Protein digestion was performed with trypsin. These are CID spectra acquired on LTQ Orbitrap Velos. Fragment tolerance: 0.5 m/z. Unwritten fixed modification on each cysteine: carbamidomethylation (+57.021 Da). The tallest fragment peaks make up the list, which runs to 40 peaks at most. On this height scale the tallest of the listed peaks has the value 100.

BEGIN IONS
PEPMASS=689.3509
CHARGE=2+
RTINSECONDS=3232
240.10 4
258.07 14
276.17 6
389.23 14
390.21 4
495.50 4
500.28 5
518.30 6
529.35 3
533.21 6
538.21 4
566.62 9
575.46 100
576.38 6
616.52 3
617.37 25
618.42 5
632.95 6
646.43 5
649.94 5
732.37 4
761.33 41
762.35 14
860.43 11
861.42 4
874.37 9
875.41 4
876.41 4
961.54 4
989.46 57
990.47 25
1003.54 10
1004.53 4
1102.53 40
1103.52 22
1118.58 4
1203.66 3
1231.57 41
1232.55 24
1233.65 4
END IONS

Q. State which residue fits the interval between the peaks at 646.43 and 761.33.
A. The gap is 114.90, which matches aspartate (D), residue mass 115.03.

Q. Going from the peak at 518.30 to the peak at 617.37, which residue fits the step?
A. The peaks are 99.07 apart, matching valine (V) with residue mass 99.07.

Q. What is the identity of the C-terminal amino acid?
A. That is lysine (K).

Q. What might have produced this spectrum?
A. LDNFRDVEIEK
Est. probability: 99%

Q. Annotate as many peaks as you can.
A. 258.07 is y2-H2O, 276.17 is y2, 389.23 is y3, 390.21 is y3 iso1, 500.28 is y4-H2O, 518.30 is y4, 575.46 is y9(2+), 617.37 is y5, 632.95 is y10(2+), 646.43 is b5, 732.37 is y6, 761.33 is b6, 762.35 is b6 iso1, 860.43 is b7, 861.42 is b7 iso1, 961.54 is a8, 989.46 is b8, 990.47 is b8 iso1, 1102.53 is b9, 1103.52 is b9 iso1, 1203.66 is a10, 1231.57 is b10, 1232.55 is b10 iso1

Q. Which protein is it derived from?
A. Uncharacterized protein (mhp493, Q600G2, Mesomycoplasma hyopneumoniae), residues 483 to 493.

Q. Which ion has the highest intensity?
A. Identity of m/z 575.46: y9(2+) - the last 9 residues (NFRDVEIEK), charge 2+.